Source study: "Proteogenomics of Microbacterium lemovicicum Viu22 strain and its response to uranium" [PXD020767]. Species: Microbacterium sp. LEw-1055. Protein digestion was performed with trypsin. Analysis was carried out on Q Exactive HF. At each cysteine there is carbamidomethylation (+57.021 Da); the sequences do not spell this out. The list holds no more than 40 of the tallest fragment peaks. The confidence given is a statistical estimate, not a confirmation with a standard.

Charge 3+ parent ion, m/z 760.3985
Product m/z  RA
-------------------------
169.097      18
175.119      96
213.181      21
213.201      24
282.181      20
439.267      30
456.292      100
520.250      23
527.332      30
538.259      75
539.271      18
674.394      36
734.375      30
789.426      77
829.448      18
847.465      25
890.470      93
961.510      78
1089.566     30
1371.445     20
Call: EISHAPVIASGGAGAATDFAPAIR - high
Chemical formula: C100H159N29O32 | Monoisotopic mass: 2278.1706 Da | Precursor error: +1.3 ppm | Intensity explained: 90% | Bonds covered: 11 of 23 | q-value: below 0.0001 | Neutral mass: 2278.174 Da | Residues whose order the peaks leave open: E1-A5, P6-V7, A9-A13, G14-A15, P21-I23
Fragment ions: internal AP (169.097), y1 (175.119), internal PAI (282.181), y4-NH3 (439.267), y4 (456.292), b5-H2O (520.250), y5 (527.332), b5 (538.259), y6 (674.394), b7 (734.375), y7 (789.426), b8-H2O (829.448), b8 (847.465), y8 (890.470), y9 (961.510), y11 (1089.566)